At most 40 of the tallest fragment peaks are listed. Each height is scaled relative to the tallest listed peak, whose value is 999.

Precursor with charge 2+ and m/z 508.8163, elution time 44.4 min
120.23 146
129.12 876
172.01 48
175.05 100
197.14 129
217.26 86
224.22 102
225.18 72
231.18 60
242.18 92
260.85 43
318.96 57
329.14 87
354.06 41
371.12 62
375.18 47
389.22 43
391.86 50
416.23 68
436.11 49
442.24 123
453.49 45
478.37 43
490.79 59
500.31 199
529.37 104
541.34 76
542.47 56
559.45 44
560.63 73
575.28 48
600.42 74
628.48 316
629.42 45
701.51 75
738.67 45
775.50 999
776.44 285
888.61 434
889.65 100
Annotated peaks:
- 120.23: imm(F)
- 175.05: y1
- 224.22: b2-H2O
- 242.18: b2
- 329.14: y3
- 371.12: b3-H2O
- 389.22: b3
- 442.24: y4
- 541.34: y5
- 575.28: b5
- 628.48: y6
- 629.42: y6 iso1
- 775.50: y7
- 776.44: y7 iso1
- 888.61: y8
- 889.65: y8 iso1
Peptide call: KLFSVLGPR [secure, 99%]
Mods: none
Chemical formula: C48H81N13O11
Calculated monoisotopic mass: 1015.6179 Da
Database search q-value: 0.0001
Source protein: Large ribosomal subunit protein bL17 (rplQ, A9W4R4)
Position in protein: 78-86
Observed mass: 1015.618 Da
Stretches of unproven order: G7-P8

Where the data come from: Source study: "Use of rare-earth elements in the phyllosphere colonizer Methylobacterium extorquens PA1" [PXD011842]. The sample comes from Methylorubrum extorquens PA1. Conditions of this sample: strain: PA1; material: bacterial cells; setting: in planta (Arabidopsis thaliana phyllosphere). Protease: trypsin. Tandem mass spectra were obtained on Orbitrap Fusion by means of HCD fragmentation. Fragment masses are of low resolution, good to about 0.5 m/z.